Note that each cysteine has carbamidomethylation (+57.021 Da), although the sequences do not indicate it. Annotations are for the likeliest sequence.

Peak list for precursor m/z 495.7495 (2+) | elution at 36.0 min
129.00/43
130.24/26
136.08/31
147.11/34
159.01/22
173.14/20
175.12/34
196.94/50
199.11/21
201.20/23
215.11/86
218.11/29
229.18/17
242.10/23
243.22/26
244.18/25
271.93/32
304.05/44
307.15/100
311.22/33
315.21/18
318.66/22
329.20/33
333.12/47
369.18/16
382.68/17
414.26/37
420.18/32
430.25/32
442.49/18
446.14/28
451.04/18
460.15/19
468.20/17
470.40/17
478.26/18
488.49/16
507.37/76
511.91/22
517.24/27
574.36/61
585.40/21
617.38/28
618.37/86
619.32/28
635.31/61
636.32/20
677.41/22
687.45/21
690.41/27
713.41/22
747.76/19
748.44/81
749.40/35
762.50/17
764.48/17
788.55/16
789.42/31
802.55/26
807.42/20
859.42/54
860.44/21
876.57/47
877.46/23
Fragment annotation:
  147.11 y1 +K
  218.11 y2 +A
  333.12 y3 +D
  446.14 y4 +I
  517.24 y5 +A
  574.36 y6 +G
  687.45 y7 +L
  859.42 y9 +GD
  430.25 y9++
  304.05 b3 +MGD
  129.00 y1-H2O
  860.44 y9 M+1
Rank 1: MGDLGAIDAK (very strong)
PTMs: none
Calculated monoisotopic mass: 989.4852 Da
Error: -0.7 ppm
Matched intensity: 22%
Cleavages seen: 8 of 9
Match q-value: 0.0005
Measured neutral mass: 989.484 Da
Stretches of unproven order: G2-D3

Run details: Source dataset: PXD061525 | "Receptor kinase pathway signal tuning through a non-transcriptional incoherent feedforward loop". Taxonomy: Arabidopsis thaliana. Proteolysis: trypsin. Measurements were performed with Orbitrap Fusion as the instrument. MS2 resolution: low (0.5 m/z tolerance).